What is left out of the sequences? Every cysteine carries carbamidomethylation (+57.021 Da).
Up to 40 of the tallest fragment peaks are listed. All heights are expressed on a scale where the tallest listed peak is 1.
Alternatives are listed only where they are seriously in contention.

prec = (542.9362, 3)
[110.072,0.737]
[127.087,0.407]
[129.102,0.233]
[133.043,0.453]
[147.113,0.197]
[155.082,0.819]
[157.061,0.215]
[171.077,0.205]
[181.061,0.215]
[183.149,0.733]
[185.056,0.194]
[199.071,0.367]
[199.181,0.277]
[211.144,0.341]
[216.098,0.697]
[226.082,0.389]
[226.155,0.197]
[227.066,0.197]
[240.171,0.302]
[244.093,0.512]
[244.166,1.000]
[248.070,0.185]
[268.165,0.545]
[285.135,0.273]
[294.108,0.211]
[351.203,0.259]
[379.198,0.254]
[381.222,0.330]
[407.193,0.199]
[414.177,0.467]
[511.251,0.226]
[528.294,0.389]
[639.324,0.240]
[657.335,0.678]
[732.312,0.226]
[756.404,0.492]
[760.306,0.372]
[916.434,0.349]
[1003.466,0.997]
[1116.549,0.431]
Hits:
* NEGPIISCVEFHPK: 99%
Mods: only the fixed ones; Elemental formula: C72H111N19O22S; Theoretical neutral mass: 1625.7872 Da; Error: -0.2 ppm; Share of listed intensity explained: 79%; Backbone bonds with an ion: 10 of 13; Observed mass: 1625.787 Da
Marked peaks: 110.072 is H immonium | 127.087 is internal GP-CO | 129.102 is y1-H2O | 133.043 is C(cam) immonium | 147.113 is y1 | 155.082 is internal GP | 183.149 is internal PI-CO | 211.144 is internal PI | 216.098 is a2 | 226.082 is b2-H2O | 226.155 is y2-H2O | 227.066 is b2-NH3 | 244.093 is b2 | 244.166 is y2 | 248.070 is internal SC | 268.165 is internal GPI | 285.135 is internal FH | 381.222 is y3 | 414.177 is internal EFH | 511.251 is b5 | 528.294 is y4 | 639.324 is y5-H2O | 657.335 is y5 | 756.404 is y6 | 916.434 is y7 | 1003.466 is y8 | 1116.549 is y9

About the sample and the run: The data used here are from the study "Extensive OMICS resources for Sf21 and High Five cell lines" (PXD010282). Organisms in this study: Spodoptera frugiperda and Trichoplusia ni. Experimental condition: strain: Sf21; material: cells; extract: tryptic peptides, high pH reversed-phase prefractionated; method: MaxQuant Andromeda peak list, HCD FTMS. Cleavage enzyme: trypsin. Multiply charged fragments may be listed at their singly charged m/z, since the data were charge-deconvoluted.